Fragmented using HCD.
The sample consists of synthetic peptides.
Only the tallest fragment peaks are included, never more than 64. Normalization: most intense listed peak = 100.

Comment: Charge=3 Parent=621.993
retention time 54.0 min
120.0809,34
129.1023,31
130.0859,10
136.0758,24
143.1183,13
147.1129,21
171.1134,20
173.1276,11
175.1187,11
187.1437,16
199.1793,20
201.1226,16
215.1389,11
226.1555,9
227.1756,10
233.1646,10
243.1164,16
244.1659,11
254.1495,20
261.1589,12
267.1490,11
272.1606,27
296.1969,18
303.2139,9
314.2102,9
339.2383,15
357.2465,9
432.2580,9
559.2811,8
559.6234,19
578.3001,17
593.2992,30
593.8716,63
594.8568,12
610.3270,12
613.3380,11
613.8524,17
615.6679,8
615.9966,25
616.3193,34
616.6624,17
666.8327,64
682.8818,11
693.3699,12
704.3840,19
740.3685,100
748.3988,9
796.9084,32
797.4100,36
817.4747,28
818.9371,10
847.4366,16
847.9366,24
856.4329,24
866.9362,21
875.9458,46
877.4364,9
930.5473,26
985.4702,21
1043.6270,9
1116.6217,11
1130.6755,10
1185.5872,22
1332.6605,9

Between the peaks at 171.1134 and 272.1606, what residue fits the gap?
A gap of 101.0472 fits threonine (T), residue mass 101.0477.

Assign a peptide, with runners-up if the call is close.
1. LGTLFFSLEYNFERK	secure, 99%

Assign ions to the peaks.
147.1129: y1
303.2139: y2
432.2580: y3
693.3699: y5
856.4329: y6
985.4702: y7
1185.5872: y9
593.2992: y9^2
1332.6605: y10
666.8327: y10^2
740.3685: y11^2
796.9084: y12^2
847.4366: y13^2
875.9458: y14^2
171.1134: b2
272.1606: b3
129.1023: y1-H2O
130.0859: y1-NH3
866.9362: y14-H2O^2
254.1495: b3-H2O
748.3988: b7-H2O
143.1183: a2
244.1659: a3
615.9966: prec-H2O^3
616.3193: prec-NH3^3
173.1276: int. SL-CO
187.1437: int. TL-CO
201.1226: int. SL
215.1389: int. TL
233.1646: int. LF-CO
261.1589: int. LF
120.0809: imm F
136.0758: imm Y
797.4100: y12^2 iso1
847.9366: y13^2 iso1

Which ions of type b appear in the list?
b2 and b3.

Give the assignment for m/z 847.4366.
The signal at m/z 847.4366 is annotated y13^2: the last 13 residues (TLFFSLEYNFERK), charge 2+.

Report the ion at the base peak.
Ion: y11^2. m/z: 740.3685. Corresponds to the last 11 residues (FFSLEYNFERK), charge 2+.

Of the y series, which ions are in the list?
y1, y2, y3, y5, y6, y7, y9, y10, y11, y12, y13 and y14.